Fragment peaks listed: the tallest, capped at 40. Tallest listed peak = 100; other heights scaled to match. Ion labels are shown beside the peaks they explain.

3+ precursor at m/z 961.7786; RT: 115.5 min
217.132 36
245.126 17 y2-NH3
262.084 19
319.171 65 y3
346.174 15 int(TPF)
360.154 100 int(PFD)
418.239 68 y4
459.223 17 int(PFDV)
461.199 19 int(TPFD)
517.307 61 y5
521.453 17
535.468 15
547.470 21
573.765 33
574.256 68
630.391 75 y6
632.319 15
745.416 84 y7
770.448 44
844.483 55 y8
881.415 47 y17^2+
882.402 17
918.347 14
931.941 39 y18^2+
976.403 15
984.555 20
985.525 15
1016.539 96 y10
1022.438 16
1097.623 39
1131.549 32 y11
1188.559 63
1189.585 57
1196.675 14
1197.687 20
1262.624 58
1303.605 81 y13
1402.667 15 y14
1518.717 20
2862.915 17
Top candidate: GEVDDTYQITPFDVDGDGDVDLVVGSR
Confidence in the match: 0.90
Mods: none
Bonds covered: 12 of 26
Protein: VCBS repeat-containing protein (PANT1444_LOCUS16041, A0A7S0F2Q9)
Residues whose order the peaks leave open: G1-I9, P11-D13, D15-G16, G18-D19, G25-R27

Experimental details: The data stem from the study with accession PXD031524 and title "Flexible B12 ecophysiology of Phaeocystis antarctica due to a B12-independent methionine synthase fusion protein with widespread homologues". The analysed material came from Phaeocystis antarctica. The proteins had been digested by trypsin. Mass spectrometer: Q Exactive.